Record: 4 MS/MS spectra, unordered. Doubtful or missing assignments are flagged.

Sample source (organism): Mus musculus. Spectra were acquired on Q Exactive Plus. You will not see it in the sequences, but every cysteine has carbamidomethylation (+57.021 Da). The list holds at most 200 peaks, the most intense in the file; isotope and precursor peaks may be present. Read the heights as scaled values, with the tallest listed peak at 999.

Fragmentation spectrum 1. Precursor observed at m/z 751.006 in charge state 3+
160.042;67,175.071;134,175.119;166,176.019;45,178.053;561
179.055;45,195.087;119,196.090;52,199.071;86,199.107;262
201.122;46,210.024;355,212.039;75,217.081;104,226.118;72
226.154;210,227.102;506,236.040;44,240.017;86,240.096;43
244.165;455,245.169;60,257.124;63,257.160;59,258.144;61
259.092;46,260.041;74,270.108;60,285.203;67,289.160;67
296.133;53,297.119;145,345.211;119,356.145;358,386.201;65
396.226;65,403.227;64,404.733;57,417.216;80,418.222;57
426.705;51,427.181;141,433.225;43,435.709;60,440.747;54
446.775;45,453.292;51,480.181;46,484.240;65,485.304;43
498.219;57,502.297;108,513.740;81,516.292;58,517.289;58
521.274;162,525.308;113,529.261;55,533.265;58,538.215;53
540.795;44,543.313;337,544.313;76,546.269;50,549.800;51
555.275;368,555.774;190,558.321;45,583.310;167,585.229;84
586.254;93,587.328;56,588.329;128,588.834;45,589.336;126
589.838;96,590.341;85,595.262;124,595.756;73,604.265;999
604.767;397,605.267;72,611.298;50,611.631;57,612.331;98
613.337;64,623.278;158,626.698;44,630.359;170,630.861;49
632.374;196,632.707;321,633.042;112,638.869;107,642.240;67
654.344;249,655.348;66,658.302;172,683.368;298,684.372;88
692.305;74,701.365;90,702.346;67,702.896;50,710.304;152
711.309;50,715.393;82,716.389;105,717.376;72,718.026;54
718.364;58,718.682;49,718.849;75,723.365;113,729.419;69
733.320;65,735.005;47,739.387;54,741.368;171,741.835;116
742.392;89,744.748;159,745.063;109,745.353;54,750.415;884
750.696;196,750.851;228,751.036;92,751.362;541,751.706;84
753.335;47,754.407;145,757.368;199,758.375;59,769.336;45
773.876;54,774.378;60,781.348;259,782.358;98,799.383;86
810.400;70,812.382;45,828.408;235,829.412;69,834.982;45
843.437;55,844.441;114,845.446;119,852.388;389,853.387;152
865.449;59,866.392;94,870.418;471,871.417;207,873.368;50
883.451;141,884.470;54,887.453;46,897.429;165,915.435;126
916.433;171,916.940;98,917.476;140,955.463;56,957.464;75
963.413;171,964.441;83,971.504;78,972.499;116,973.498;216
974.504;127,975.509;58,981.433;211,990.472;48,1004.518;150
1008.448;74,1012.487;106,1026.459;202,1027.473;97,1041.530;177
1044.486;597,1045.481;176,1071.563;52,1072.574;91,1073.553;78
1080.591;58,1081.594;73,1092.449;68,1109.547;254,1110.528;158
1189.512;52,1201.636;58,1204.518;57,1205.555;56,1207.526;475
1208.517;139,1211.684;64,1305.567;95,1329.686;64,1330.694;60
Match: SSPKEEVASEPEEAAS(ph)PTTPK, probability 75%; or SSPKEEVASEPEEAASPT(ph)TPK, probability 15%; or SSPKEEVASEPEEAASPTT(ph)PK, probability 5%
Matched peaks for the leading candidate: y11++ 604.27, b10 1044.49, internal-EP 227.10, y11 1207.53, y2 244.17, y11++ isotope 604.77, y8 852.39, y11-H3PO4++ 555.28, internal-EPE 356.15, y5 543.31, y7-H3PO4 683.37, internal-PT 199.11, y7 781.35, y11-H3PO4 1109.55, internal-PKEEVA 654.34, b8 828.41, y9 981.43, y2-H2O 226.15, b10-H2O 1026.46, b7 757.37, y11-H3PO4++ isotope 555.77, b10 isotope 1045.48, b6 658.30, y9-H2O 963.41, internal-PKEEV 583.31, b9-H2O 897.43, y8 isotope 853.39, y6 710.30, y8-H3PO4 754.41, internal-PEEA 427.18, y9-H3PO4 883.45, y11 isotope 1208.52, b2 175.07, b9 915.44, y11-H2O++ 595.26, y3 345.21, y5-H2O 525.31, y10-H3PO4 1012.49, internal-SE 217.08, y6-H3PO4 612.33, y7 isotope 782.36, b10-H2O isotope 1027.47, y7-H3PO4 isotope 684.37, internal-SE-H2O 199.07, b10-H2O++ 513.74, y5 isotope 544.31, y6-H2O 692.31, y11-NH3++ 595.76, y11++ 2nd isotope 605.27, b8-H2O 810.40, b8 isotope 829.41, y10-H2O 1092.45, internal-PKEEVA isotope 655.35, internal-PKEE 484.24, y6-H3PO4 isotope 613.34, internal-KE 258.14, y2 isotope 245.17, b7 isotope 758.38, internal-PEEAA 498.22, b5 529.26, y9-H3PO4 isotope 884.47, y11-H2O 1189.51, y8++ 426.71, y6 isotope 711.31, a9 887.45, internal-EE 259.09

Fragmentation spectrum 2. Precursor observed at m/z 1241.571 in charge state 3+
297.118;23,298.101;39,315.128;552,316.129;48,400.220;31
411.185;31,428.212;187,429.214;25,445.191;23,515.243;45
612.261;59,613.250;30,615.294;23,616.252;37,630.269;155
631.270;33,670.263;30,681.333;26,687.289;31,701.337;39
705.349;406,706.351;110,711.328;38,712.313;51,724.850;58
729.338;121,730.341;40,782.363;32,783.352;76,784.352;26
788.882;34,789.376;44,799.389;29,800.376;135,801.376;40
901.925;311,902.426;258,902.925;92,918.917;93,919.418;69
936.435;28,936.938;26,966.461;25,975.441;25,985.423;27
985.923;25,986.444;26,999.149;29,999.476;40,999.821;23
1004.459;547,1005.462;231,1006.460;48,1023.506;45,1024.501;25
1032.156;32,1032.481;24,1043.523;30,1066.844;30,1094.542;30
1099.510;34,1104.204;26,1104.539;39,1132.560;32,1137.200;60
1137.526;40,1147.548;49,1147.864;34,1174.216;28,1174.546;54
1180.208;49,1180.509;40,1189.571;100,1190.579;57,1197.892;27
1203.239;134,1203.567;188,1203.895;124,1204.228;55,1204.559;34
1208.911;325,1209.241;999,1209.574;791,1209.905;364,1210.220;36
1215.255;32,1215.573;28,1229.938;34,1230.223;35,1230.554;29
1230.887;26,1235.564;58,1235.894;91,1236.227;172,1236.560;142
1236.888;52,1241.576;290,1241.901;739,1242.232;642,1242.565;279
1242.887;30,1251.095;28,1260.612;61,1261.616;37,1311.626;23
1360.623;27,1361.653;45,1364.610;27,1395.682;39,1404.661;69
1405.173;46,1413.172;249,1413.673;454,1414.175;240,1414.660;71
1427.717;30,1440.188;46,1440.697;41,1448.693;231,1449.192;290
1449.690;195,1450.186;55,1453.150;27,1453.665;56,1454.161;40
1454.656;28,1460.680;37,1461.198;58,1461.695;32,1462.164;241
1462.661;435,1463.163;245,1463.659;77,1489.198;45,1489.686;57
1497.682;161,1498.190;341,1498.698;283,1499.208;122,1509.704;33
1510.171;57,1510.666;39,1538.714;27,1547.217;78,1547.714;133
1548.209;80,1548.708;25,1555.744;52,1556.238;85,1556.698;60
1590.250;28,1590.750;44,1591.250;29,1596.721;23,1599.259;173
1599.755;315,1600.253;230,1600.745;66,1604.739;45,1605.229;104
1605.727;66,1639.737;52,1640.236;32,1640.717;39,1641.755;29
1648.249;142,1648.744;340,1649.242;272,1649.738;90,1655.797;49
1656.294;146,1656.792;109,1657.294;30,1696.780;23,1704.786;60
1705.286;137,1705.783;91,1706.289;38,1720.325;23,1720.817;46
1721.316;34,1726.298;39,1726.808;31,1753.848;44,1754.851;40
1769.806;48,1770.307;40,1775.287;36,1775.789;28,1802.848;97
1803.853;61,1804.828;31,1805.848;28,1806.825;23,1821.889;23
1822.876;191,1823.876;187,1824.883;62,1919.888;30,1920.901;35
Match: NAEISDVAPVEETRELS(ph)PEQSTAGKPSDGSSALDR, probability 99%
Matched peaks: parent-H3PO4+++ isotope 1209.24, parent-H3PO4+++ 2nd isotope 1209.57, parent+++ isotope 1241.90, parent+++ 2nd isotope 1242.23, b3 315.13, y10 1004.46, y27-H3PO4++ isotope 1413.67, y27++ isotope 1462.66, y7 705.35, parent-H3PO4+++ 3rd isotope 1209.91, y28++ isotope 1498.19, y31++ isotope 1648.74, parent-H3PO4+++ 1208.91, y31-H3PO4++ isotope 1599.76, y18++ 901.93, parent+++ 1241.58, y28++ 2nd isotope 1498.70, parent+++ 3rd isotope 1242.57, y31++ 2nd isotope 1649.24, y18++ isotope 902.43, y27-H3PO4++ 1413.17, y27++ 2nd isotope 1463.16, y27++ 1462.16, y27-H3PO4++ 2nd isotope 1414.18, y10 isotope 1005.46, y15 1448.69, y31-H3PO4++ 2nd isotope 1600.25, y15 isotope 1449.69, b17-H3PO4 1822.88, y34+++ 1203.57, b17-H3PO4 isotope 1823.88, b4 428.21, y31-H3PO4++ 1599.26, parent-H2O+++ 2nd isotope 1236.23, y28++ 1497.68, b6 630.27, y32-H3PO4++ isotope 1656.29, y31++ 1648.25, parent-H2O+++ 3rd isotope 1236.56, y32++ isotope 1705.29, b8 800.38, y29++ isotope 1547.71, y34+++ isotope 1203.90, y28++ 3rd isotope 1499.21, b7 729.34, y7 isotope 706.35, y32-H3PO4++ 2nd isotope 1656.79, y30++ isotope 1605.23, y12 1189.57, y18 1802.85, y18++ 2nd isotope 902.93, y32++ 2nd isotope 1705.78, parent-H2O+++ isotope 1235.89, y31++ 3rd isotope 1649.74, y30-H3PO4++ isotope 1556.24, y29++ 2nd isotope 1548.21, y29++ 1547.22, y27++ 3rd isotope 1463.66, b8-NH3 783.35, y27-H3PO4++ 3rd isotope 1414.66, y31-H3PO4++ 3rd isotope 1600.75, y30++ 2nd isotope 1605.73, b17-H3PO4 2nd isotope 1824.88, y18 isotope 1803.85, y13 1260.61, y32++ 1704.79, b6-H2O 612.26, parent-H2O+++ 1235.56, b28-H3PO4++ isotope 1461.20, y15++ 724.85, b29-H3PO4++ isotope 1489.69, y12 isotope 1190.58, y27-H2O++ isotope 1453.67, y34+++ 2nd isotope 1204.23, y31-NH3++ 1639.74, y30-H3PO4++ 1555.74, b7-NH3 712.31, y32-H3PO4++ 1655.80, b3 isotope 316.13, y10 2nd isotope 1006.46, y33-H3PO4++ isotope 1720.82, b29-H3PO4++ 1489.20, b5 515.24, y14 1361.65, y30++ 1604.74, y16++ isotope 789.38, b16 1753.85, b7 isotope 730.34, b8 isotope 801.38, b16 isotope 1754.85, y27-H2O++ 2nd isotope 1454.16, b3-NH3 298.10, a7 701.34, y31-NH3++ 2nd isotope 1640.72, y32++ 3rd isotope 1706.29, b7-H2O 711.33, y13 isotope 1261.62, b28-H3PO4++ 1460.68, y34+++ 3rd isotope 1204.56, y33-H3PO4++ 2nd isotope 1721.32, y16++ 788.88, b6 isotope 631.27, y31-NH3++ isotope 1640.24, b8-H2O 782.36, y11 1132.56, b28-H3PO4++ 2nd isotope 1461.70, a4 400.22, b4-NH3 411.19, y34++ 1804.83, b6-NH3 613.25, y32-H3PO4++ 3rd isotope 1657.29, y19-H3PO4++ 936.44, y27-H2O++ 3rd isotope 1454.66, y19++ 985.42, y29-NH3++ 1538.71, y27-H2O++ 1453.15, b8-NH3 isotope 784.35, y10-H2O 986.44, y14++ 681.33, y19-H3PO4++ isotope 936.94, y19++ isotope 985.92, y29++ 3rd isotope 1548.71, b4 isotope 429.21, b3-H2O 297.12, y33-H3PO4++ 1720.33, internal-EISD 445.19

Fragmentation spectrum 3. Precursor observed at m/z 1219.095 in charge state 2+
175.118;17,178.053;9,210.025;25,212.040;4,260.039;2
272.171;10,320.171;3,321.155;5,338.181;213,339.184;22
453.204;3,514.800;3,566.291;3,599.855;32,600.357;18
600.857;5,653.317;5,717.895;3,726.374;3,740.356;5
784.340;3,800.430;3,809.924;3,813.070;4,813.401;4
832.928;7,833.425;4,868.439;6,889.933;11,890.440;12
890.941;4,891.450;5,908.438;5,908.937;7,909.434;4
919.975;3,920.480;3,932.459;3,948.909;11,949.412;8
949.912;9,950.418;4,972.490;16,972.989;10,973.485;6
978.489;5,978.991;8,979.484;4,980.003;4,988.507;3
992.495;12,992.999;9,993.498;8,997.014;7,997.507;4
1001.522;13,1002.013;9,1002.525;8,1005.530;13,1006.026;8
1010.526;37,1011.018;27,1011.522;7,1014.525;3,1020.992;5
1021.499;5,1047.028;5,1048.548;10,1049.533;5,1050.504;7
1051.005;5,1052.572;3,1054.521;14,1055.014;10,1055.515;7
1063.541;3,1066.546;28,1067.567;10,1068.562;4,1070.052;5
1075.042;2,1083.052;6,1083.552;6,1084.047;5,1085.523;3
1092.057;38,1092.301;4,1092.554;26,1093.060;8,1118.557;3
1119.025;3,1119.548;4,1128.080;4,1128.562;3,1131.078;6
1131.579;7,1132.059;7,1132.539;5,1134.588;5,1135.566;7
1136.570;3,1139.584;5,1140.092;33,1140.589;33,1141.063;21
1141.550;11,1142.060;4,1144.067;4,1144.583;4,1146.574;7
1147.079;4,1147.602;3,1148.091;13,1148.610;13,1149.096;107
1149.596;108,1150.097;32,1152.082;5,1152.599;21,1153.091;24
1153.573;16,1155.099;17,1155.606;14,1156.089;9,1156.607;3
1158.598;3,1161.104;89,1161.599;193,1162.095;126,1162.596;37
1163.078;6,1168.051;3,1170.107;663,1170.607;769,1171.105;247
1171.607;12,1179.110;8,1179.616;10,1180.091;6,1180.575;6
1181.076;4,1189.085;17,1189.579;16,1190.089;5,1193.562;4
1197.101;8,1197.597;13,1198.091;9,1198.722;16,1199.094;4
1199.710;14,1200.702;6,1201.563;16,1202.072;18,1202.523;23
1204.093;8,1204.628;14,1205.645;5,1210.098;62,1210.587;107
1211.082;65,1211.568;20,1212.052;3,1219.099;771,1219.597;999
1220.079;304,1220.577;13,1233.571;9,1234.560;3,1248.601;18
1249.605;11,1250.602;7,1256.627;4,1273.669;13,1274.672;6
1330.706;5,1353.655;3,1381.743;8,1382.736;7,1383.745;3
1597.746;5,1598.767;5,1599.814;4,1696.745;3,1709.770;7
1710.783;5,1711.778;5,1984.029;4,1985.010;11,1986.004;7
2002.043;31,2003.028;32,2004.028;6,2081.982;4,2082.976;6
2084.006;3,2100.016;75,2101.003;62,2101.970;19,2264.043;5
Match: unassigned

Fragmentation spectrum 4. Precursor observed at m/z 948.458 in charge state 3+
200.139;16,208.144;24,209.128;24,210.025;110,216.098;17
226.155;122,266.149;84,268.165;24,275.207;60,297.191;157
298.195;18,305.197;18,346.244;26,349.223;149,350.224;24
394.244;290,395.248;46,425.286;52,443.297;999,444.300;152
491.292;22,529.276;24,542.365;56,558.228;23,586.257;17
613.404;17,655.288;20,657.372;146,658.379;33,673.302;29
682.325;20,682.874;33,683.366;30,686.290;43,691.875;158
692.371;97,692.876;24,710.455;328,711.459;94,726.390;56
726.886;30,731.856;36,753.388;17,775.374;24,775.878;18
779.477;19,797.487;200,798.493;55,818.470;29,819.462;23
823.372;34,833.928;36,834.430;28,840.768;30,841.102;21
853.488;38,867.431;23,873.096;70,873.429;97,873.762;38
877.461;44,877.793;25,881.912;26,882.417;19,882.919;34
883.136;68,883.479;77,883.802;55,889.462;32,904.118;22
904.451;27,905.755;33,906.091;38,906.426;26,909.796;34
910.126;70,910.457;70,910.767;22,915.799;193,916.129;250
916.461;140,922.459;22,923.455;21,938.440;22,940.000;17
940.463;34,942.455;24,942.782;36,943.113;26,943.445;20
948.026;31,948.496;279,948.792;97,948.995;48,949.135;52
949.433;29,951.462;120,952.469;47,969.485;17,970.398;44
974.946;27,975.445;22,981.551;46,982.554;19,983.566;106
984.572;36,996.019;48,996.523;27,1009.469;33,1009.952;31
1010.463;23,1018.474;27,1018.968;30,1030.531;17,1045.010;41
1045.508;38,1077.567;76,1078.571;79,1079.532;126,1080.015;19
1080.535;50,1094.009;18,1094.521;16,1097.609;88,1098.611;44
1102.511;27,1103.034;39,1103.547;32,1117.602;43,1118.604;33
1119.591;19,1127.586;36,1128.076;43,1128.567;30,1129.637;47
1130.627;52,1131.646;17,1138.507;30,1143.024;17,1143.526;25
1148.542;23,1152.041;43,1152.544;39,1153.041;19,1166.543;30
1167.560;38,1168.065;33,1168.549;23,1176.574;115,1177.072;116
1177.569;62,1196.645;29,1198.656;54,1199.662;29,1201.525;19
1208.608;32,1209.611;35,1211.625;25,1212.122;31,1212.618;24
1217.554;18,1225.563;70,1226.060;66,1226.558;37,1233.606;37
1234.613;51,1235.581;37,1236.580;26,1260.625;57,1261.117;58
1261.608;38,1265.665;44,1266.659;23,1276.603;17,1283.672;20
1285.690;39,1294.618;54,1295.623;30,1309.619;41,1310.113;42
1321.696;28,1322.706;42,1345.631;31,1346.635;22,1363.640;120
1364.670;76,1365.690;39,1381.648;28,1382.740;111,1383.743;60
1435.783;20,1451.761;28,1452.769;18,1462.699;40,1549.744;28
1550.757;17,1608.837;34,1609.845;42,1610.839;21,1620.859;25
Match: KPPAPPS(ph)PVQSQS(ph)PSTNWSPAVPAKK, probability 95%
Matched peaks: y4 443.30, y7 710.46, b4 394.24, parent-H3PO4+++ isotope 916.13, y8 797.49, parent-H3PO4+++ 915.80, y13++ 691.88, internal-PAK 297.19, y4 isotope 444.30, b7-H3PO4 657.37, parent-H3PO4+++ 2nd isotope 916.46, b10 1079.53, b2 226.16, b9 951.46, b13-H3PO4 1363.64, y22-H3PO4++ isotope 1177.07, y22-H3PO4++ 1176.57, y13 1382.74, y9 983.57, y13++ isotope 692.37, y7 isotope 711.46, y10 1097.61, internal-PPA 266.15, y22++ 1225.56, y22++ isotope 1226.06, y22-H3PO4++ 2nd isotope 1177.57, y2 275.21, y13 isotope 1383.74, y24-H3PO4++ isotope 1261.12, y24-H3PO4++ 1260.63, y14-H3PO4++ 726.39, y5 542.37, y8 isotope 798.49, y11 1198.66, b12 1294.62, y4-H2O 425.29, b10 isotope 1080.54, y19-H3PO4++ 996.02, b9 isotope 952.47, b10-H3PO4 981.55, b4 isotope 395.25, y10 isotope 1098.61, internal-PPS(ph)PVQ 686.29, b22-H3PO4++ 1152.04, y19++ 1045.01, y12 1285.69, b22-H3PO4++ isotope 1152.54, y25+++ isotope 906.09, b9-H3PO4 853.49, y19++ isotope 1045.51, y24-H3PO4++ 2nd isotope 1261.61, y22++ 2nd isotope 1226.56, parent-H2O+++ isotope 942.78, y9 isotope 984.57, y16-H3PO4++ 833.93, y16++ 882.92, y13-H2O++ 682.87, y25+++ 905.76, b7-H3PO4 isotope 658.38, y14-H3PO4++ isotope 726.89, b12 isotope 1295.62, y13-NH3++ 683.37, b19-H3PO4++ isotope 1018.97, internal-PSTNWS 673.30, b12-H3PO4 1196.65, y11 isotope 1199.66, y14 1549.74, y16-H3PO4++ isotope 834.43, y14-H3PO4 1451.76, y19-H3PO4++ isotope 996.52, b21-H3PO4++ 1102.51, b19-H3PO4++ 1018.47, b18-H3PO4++ 974.95, parent-H2O+++ 2nd isotope 943.11, y25+++ 2nd isotope 906.43, b17-H3PO4++ 881.91, y3 346.24, internal-PAV 268.17, y14++ 775.37, b2-H2O 208.14, y13++ 2nd isotope 692.88, parent-H2O+++ 942.46, b2-NH3 209.13, b11-H2O 1148.54, internal-PPS(ph)PV 558.23, b18-H3PO4++ isotope 975.45, y17-NH3++ 938.44, b5 491.29, b13-H3PO4++ 682.33, parent-H2O+++ 3rd isotope 943.45, y8-H2O 779.48, b10-H3PO4 isotope 982.55, b22-H3PO4++ 2nd isotope 1153.04, b17-H3PO4++ isotope 882.42, internal-PAK isotope 298.20, y14-H3PO4 isotope 1452.77, y14++ isotope 775.88, b3-H2O 305.20, b12-H2O 1276.60, internal-QS 216.10, internal-PSTNW 586.26, y14 isotope 1550.76, y6 613.40, internal-AK 200.14